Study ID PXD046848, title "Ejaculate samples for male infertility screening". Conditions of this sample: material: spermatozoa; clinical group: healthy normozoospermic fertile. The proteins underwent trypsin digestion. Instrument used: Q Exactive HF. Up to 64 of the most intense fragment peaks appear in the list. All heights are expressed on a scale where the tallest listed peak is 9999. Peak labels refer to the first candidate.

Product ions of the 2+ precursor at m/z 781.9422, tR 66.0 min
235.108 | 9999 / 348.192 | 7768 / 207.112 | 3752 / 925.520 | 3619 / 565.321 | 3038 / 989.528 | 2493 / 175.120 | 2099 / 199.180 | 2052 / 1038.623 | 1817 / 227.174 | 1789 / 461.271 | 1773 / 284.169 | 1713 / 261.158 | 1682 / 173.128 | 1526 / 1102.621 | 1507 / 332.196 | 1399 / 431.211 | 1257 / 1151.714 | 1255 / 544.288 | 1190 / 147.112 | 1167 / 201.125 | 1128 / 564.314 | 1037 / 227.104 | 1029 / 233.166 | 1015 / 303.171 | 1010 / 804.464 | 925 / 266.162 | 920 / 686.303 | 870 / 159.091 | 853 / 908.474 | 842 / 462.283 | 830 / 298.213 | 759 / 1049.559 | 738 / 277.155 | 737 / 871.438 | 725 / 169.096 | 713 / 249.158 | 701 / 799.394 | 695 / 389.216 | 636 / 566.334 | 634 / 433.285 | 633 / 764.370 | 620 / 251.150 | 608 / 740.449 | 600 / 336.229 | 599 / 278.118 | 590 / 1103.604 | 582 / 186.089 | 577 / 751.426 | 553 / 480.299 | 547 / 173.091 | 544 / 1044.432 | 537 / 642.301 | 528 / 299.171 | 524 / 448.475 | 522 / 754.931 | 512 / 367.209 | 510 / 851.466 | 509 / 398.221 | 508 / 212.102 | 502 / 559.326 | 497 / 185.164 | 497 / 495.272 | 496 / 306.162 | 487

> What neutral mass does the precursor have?
1561.870 Da, found by subtracting 1.00728 from the m/z and multiplying the difference by 2.

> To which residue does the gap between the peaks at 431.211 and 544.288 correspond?
The step is 113.077; leucine or isoleucine (L/I) has residue mass 113.084 and matches it.

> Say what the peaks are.
147.112 is y1, 186.089 is internal GQ, 199.180 is internal IL-CO, 207.112 is a2, 227.174 is internal IL, 233.166 is internal FL-CO, 235.108 is b2, 249.158 is internal YI-CO, 261.158 is internal FL, 266.162 is y2-H2O, 277.155 is internal YI, 284.169 is y2, 299.171 is internal LGQ, 348.192 is b3, 367.209 is y3-CH4SO, 389.216 is internal QFL, 431.211 is y3, 461.271 is b4, 495.272 is y8²⁺, 544.288 is y4, 740.449 is y6-CH4SO, 925.520 is y8-CH4SO, 989.528 is y8, 1102.621 is y9

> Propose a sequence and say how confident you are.
AYILLGQFLLM[Oxidation]HK, 99%